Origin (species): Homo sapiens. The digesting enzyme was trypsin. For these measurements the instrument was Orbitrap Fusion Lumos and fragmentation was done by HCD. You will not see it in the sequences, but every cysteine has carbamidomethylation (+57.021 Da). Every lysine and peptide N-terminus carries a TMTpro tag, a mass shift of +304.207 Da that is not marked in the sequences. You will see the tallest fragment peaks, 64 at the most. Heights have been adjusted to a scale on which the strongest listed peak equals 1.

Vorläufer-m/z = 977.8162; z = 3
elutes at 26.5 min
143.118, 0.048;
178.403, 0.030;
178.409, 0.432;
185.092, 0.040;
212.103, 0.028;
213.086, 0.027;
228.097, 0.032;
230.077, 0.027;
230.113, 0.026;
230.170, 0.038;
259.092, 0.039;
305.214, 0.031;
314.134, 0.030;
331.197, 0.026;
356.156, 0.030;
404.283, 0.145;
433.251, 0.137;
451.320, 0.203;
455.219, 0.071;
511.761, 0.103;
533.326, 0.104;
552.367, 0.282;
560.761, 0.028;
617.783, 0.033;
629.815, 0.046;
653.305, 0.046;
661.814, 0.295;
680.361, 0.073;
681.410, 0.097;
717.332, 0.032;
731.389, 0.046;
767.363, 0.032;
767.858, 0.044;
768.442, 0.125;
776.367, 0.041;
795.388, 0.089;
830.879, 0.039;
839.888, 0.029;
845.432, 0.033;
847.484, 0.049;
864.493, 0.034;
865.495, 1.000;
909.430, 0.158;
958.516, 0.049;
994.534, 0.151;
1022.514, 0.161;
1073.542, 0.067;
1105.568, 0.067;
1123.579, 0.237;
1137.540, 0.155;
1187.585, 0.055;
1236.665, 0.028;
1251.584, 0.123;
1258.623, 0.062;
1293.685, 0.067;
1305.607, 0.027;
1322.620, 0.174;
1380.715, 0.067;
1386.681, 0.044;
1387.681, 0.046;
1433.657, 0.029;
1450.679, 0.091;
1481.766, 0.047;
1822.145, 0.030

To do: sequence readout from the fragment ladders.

The precursor, m/z 977.8162 with charge state 3+, has neutral mass 2930.427 Da.

Beginning at water plus a proton (19.018), read the y ions from the C-terminus:
y1 451.320: +432.302 = K(+304.21)
y2 552.367: +101.047 = T
y3 681.410: +129.043 = E
y4 768.442: +87.032 = S
y5 865.495: +97.053 = P
y6 994.534: +129.039 = E
y7 1123.579: +129.045 = E
y8 1236.665: +113.086 = L/I
y9 1293.685: +57.020 = G
y10 1380.715: +87.030 = S
y11 1481.766: +101.051 = T
Remainder from the last y ion to MH+: 1449.67 = an unread stretch

Start at 1.007 (a proton) and follow the b series from the N-terminus:
b1 404.283: +403.276 = V with the terminal +304.21
b2 533.326: +129.043 = E
b3 680.361: +147.035 = M(+15.99)
b4 795.388: +115.027 = D
b5 909.430: +114.042 = N
b6 1022.514: +113.084 = L/I
b7 1137.540: +115.026 = D
b8 1251.584: +114.044 = N
b9 1322.620: +71.036 = A
b10 1450.679: +128.059 = Q

Assigned peptide VEM[Oxidation]DNLDNAQTSGIEEPSETK, theoretical mass 2930.431 Da. These steps cannot tell L from I.

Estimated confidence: secure, 99%
Fragment matches: 451.320 = y1; 552.367 = y2; 681.410 = y3; 768.442 = y4; 865.495 = y5; 433.251 = y5++; 994.534 = y6; 1123.579 = y7; 1236.665 = y8; 1293.685 = y9; 1380.715 = y10; 1481.766 = y11; 404.283 = b1; 533.326 = b2; 680.361 = b3; 795.388 = b4; 909.430 = b5; 1022.514 = b6; 1137.540 = b7; 1251.584 = b8; 1322.620 = b9; 1450.679 = b10; 847.484 = y5-H2O; 1105.568 = y7-H2O; 731.389 = b4-CH4SO; 845.432 = b5-CH4SO; 958.516 = b6-CH4SO; 1073.542 = b7-CH4SO; 1187.585 = b8-CH4SO; 1258.623 = b9-CH4SO; 1305.607 = b9-NH3; 1386.681 = b10-CH4SO; 1433.657 = b10-NH3; 185.092 = int. PS; 212.103 = int. QT-H2O; 230.077 = int. DN; 230.113 = int. QT; 259.092 = int. EE; 314.134 = int. EPS; 305.214 = whole tag; 1387.681 = b10-CH4SO M+1